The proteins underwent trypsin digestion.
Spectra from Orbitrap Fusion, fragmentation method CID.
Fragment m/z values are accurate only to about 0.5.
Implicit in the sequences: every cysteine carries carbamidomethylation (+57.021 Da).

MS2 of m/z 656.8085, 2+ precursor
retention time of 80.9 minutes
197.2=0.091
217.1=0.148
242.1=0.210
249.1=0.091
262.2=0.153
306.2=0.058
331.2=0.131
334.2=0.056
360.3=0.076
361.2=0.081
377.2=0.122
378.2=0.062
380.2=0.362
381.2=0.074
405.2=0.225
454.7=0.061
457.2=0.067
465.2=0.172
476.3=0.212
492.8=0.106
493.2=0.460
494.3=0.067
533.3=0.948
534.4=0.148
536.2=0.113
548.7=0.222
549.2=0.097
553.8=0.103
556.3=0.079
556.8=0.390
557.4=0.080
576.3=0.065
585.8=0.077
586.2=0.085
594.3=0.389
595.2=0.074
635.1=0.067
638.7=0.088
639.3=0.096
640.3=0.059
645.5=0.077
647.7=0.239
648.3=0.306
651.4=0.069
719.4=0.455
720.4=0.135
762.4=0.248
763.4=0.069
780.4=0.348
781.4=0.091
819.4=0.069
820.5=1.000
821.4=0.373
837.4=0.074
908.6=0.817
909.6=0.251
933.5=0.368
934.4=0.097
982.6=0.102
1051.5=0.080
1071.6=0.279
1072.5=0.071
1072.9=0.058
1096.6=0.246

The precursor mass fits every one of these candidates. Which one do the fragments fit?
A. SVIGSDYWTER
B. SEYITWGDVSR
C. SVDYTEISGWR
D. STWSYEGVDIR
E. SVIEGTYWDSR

SEYITWGDVSR (B).

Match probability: 99%
Peak annotations: b2 at 217.1; y2 at 262.2; y6²⁺ at 360.3; y3 at 361.2; b3 at 380.2; b3 iso1 at 381.2; a4 at 465.2; y4 at 476.3; b4 at 493.2; b4 iso1 at 494.3; y5 at 533.3; y5 iso1 at 534.4; y9²⁺ at 548.7; b5-H2O at 576.3; b5 at 594.3; b5 iso1 at 595.2; parent-H2O²⁺ at 647.7; y6 at 719.4; y6 iso1 at 720.4; b6-H2O at 762.4; b6 at 780.4; b6 iso1 at 781.4; b7-H2O at 819.4; y7 at 820.5; y7 iso1 at 821.4; b7 at 837.4; y8 at 933.5; b9 at 1051.5; y9 at 1096.6